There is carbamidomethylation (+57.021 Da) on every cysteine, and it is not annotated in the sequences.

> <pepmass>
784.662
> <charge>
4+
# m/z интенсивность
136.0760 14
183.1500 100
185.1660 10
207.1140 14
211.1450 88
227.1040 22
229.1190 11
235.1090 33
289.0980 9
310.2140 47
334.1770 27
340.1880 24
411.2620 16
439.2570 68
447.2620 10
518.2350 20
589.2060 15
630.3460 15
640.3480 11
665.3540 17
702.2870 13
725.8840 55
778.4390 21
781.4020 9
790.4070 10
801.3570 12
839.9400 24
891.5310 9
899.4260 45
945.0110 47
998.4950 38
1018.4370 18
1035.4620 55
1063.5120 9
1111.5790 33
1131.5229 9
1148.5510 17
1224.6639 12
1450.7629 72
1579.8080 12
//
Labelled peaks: 183.1500: internal PI-CO; 211.1450: internal PI; 1450.7629: y13; 439.2570: internal PIVE; 1035.4620: b9; 725.8840: y13++; 310.2140: internal LVP; 945.0110: y17++; 899.4260: y8; 998.4950: y9; 1111.5790: y10; 235.1090: b2; 334.1770: b3; 839.9400: y15++; 340.1880: internal PEI; 227.1040: internal EP; 1018.4370: b9-NH3; 665.3540: internal PIVEPE; 1148.5510: b10; 630.3460: y17+++; 207.1140: a2; 136.0760: Imm-Y; 1224.6639: y11; 1579.8080: y14; 640.3480: y5; 229.1190: internal VE; 447.2620: b4; 790.4070: y14++; 781.4020: y14-H2O++; 289.0980: internal CQ; 1131.5229: b10-NH3
Leading candidate: YAVICQENGLVPIVEPEILVDGSHDIQK
Confidence in the match: 0.99
Alternatives: n/a
PTMs: only the fixed ones
Observed mass: 3134.619 Da
Residues the ladder does not order: Y1-A2, C5-G9, P12-I13, P16-E17, D21-S23, H24-K28

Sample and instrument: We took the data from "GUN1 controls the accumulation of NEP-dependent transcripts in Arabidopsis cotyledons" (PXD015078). Species: Arabidopsis thaliana. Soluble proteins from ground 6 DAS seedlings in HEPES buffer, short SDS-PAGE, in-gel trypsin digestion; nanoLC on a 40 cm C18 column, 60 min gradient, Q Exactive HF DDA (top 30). Protease used: trypsin.